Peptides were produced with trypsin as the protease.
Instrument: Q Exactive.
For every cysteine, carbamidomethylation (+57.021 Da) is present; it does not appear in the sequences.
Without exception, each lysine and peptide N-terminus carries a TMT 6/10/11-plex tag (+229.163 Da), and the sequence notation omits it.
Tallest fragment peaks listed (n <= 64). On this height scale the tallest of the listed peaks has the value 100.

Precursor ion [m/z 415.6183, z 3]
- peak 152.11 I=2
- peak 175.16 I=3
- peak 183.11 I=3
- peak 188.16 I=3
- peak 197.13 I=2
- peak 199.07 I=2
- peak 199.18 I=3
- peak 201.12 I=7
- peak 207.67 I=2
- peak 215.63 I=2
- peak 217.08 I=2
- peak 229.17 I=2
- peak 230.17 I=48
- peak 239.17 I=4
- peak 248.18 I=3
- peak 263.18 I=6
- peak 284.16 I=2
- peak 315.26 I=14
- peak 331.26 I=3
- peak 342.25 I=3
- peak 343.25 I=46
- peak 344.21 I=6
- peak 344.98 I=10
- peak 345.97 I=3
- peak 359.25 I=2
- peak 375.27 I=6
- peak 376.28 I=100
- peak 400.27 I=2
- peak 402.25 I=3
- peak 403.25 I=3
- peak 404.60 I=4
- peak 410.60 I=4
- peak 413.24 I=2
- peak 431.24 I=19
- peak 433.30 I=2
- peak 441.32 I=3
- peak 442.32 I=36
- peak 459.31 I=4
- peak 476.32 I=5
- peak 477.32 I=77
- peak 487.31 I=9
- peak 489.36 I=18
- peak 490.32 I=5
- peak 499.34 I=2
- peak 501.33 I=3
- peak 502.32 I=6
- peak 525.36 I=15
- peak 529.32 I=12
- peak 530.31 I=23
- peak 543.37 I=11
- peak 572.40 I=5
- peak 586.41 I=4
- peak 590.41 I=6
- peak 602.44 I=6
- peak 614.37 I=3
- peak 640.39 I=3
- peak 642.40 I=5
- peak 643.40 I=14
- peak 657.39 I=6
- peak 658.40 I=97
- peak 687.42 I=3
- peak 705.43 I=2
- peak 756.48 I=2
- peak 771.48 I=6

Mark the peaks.
376.28 -> y1 +K, 489.36 -> y2 +I, 602.44 -> y3 +L, 344.21 -> b1 +N, 431.24 -> b2 +S, 530.31 -> b3 +V, 643.40 -> b4 +L, 756.48 -> b5 +L, 359.25 -> y1-NH3, 413.24 -> b2-H2O, 403.25 -> a2, 502.32 -> a3, 230.17 -> cleaved tag

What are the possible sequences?
NSVLLIK
Posterior probability: 0.90
Lower-ranked matches: none close

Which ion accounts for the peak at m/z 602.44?
The peak at m/z 602.44 is assigned to y3, which represents the last 3 residues (LIK), charge 1+.

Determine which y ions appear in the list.
y1, y2 and y3.

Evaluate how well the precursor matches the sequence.
Since the calculated m/z is 415.6163, the error works out to +4.9 ppm.

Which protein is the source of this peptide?
Hemopexin (HPX, Q3SZV7), residues 108 to 114.